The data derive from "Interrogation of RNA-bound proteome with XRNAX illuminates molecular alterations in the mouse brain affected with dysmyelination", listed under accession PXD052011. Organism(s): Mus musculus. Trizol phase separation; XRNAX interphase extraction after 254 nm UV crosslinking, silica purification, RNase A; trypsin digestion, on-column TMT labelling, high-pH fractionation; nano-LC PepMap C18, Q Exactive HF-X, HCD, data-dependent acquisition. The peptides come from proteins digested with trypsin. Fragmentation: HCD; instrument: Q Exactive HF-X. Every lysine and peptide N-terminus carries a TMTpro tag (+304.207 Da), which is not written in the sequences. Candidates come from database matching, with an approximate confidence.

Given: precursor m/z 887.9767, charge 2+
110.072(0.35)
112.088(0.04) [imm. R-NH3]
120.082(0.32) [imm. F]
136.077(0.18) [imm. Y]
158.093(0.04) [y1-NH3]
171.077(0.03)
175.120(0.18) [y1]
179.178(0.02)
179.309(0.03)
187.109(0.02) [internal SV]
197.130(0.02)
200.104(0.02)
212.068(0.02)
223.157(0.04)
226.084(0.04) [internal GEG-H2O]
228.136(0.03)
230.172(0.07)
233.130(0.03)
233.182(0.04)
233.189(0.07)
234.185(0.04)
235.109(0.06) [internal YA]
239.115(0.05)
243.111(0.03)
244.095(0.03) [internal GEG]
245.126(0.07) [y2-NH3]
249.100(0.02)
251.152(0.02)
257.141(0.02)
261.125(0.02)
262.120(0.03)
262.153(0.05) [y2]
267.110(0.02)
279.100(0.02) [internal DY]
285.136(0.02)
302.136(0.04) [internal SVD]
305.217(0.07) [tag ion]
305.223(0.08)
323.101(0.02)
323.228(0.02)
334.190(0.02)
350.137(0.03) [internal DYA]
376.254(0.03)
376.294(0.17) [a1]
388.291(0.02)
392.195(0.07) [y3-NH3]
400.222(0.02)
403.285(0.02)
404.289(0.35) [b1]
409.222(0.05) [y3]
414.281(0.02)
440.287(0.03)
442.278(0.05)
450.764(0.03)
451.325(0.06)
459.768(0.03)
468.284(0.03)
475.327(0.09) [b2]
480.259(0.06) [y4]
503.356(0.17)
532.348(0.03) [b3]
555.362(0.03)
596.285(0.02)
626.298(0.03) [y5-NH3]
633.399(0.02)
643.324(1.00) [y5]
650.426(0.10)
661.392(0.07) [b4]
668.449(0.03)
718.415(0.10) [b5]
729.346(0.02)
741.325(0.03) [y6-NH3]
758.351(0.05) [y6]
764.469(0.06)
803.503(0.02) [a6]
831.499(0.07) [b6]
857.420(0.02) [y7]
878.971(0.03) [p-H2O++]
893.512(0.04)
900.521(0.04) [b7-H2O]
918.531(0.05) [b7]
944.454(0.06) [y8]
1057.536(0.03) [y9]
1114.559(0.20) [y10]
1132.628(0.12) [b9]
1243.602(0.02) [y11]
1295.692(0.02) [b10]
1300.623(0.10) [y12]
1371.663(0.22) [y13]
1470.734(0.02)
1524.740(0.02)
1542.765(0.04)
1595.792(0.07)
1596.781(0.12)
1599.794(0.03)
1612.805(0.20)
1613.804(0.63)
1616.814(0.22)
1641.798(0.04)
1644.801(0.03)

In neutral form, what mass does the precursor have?
1773.939 Da [(m/z − 1.00728) × 2].

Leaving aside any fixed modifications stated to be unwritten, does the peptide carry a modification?
None to report.

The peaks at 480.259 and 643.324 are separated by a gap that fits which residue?
The spacing comes out at 163.065. That corresponds to tyrosine (Y), residue mass 163.063.

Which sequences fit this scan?
VAGEGLSVDYAFSR (prob. 99%)

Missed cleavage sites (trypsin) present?
Zero missed sites.

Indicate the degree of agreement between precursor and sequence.
That is an error of +9.4 ppm, since the calculated m/z is 887.9684.

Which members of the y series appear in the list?
y1, y2, y3, y4, y5, y6, y7, y8, y9, y10, y11, y12 and y13.

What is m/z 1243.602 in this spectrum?
m/z 1243.602, ion y11, the last 11 residues (EGLSVDYAFSR), charge 1+.